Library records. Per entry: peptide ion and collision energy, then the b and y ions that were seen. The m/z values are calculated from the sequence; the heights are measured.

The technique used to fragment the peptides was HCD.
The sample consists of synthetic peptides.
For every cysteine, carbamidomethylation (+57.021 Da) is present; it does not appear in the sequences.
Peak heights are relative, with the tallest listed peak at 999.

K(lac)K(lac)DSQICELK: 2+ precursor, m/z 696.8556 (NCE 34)
147.113 <941> (y1)
260.197 <810> (y2)
331.681 <48> (y5++)
366.182 <61> (b5++)
389.239 <329> (y3)
401.239 <999> (b2)
516.266 <811> (b3)
603.298 <185> (b4)
731.357 <481> (b5)
844.441 <403> (b6)

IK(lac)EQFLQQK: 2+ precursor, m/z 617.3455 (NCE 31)
147.113 <311> (y1)
275.171 <192> (y2)
314.207 <659> (b2)
359.692 <9> (b5++)
403.230 <175> (y3)
443.250 <220> (b3)
516.314 <239> (y4)
560.803 <184> (y8++)
571.309 <51> (b4)
663.382 <244> (y5)
718.377 <75> (b5)
791.441 <256> (y6)
831.461 <52> (b6)
920.484 <999> (y7)
959.520 <19> (b7)
1087.578 <9> (b8)
1120.600 <181> (y8)

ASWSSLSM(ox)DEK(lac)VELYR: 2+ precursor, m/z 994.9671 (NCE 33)
159.076 <40> (b2)
175.119 <999> (y1)
338.182 <77> (y2)
451.266 <79> (y3)
580.309 <117> (y4)
679.377 <79> (y5)
879.493 <100> (y6)
1008.536 <117> (y7)
1123.563 <98> (y8)
1357.630 <116> (y10)

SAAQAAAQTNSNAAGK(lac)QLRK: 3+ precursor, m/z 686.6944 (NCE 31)
147.113 <38> (y1)
159.076 <895> (b2)
230.114 <368> (b3)
272.682 <5> (y4++)
303.214 <141> (y2)
358.172 <197> (b4)
372.740 <8> (y5++)
401.251 <5> (y6++)
416.298 <90> (y3)
429.209 <192> (b5)
436.769 <30> (y7++)
472.288 <44> (y8++)
500.246 <76> (b6)
529.309 <6> (y9++)
544.357 <104> (y4)
572.825 <41> (y10++)
629.847 <146> (y11++)
680.371 <377> (y12++)
699.342 <7> (b8)
744.400 <277> (y13++)
744.473 <45> (y5)
779.918 <553> (y14++)
801.494 <254> (y6)
815.437 <652> (y15++)
850.956 <999> (y16++)
872.531 <194> (y7)
914.985 <148> (y17++)
943.568 <133> (y8)
950.503 <147> (y18++)
1057.611 <129> (y9)
1144.643 <130> (y10)
1258.686 <137> (y11)
1359.734 <112> (y12)
1487.792 <34> (y13)
1558.830 <23> (y14)

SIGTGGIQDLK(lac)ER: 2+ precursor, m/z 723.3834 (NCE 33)
175.119 <238> (y1)
201.123 <12> (b2)
258.145 <303> (b3)
304.162 <8> (y2)
416.214 <6> (b5)
473.235 <5> (b6)
504.278 <323> (y3)
586.320 <3> (b7)
594.815 <4> (y10++)
617.362 <271> (y4)
636.328 <3> (b12++)
714.378 <10> (b8)
829.405 <22> (b9)
942.489 <14> (b10)
1188.622 <999> (y10)
1245.643 <4> (y11)
1271.648 <4> (b12)

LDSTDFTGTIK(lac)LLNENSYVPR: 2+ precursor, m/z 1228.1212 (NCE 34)
175.119 <284> (y1)
229.118 <194> (b2)
272.172 <877> (y2)
316.150 <102> (b3)
371.240 <184> (y3)
534.303 <63> (y4)
621.336 <175> (y5)
735.378 <317> (y6)
780.341 <65> (b7)
864.421 <163> (y7)
978.464 <695> (y8)
1091.548 <699> (y9)
1092.539 <324> (b19++)
1204.632 <779> (y10)
1404.748 <999> (y11)
1517.832 <334> (y12)
1618.880 <138> (y13)
1675.901 <532> (y14)
1776.949 <294> (y15)